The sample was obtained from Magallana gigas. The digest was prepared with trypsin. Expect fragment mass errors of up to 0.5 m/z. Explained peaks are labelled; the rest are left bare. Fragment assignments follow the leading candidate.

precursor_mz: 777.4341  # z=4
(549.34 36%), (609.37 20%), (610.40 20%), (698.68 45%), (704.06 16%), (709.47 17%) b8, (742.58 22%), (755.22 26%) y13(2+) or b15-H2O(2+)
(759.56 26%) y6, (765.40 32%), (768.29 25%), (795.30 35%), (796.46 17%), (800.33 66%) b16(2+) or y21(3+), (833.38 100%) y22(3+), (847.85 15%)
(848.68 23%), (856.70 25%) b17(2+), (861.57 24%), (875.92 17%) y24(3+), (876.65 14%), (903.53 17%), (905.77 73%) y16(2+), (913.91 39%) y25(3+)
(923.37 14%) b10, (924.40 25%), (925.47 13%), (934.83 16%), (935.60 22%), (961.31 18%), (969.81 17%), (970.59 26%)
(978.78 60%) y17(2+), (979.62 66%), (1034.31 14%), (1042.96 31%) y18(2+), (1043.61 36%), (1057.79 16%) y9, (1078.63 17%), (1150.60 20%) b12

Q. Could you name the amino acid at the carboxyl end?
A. Arginine, i.e. R.

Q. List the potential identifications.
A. VVAVIGAVVDVQFDDALPQILNALEVKDR (0.99)

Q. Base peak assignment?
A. mz=833.38; ion=y22(3+); description=the last 22 residues (VVDVQFDDALPQILNALEVKDR), charge 3+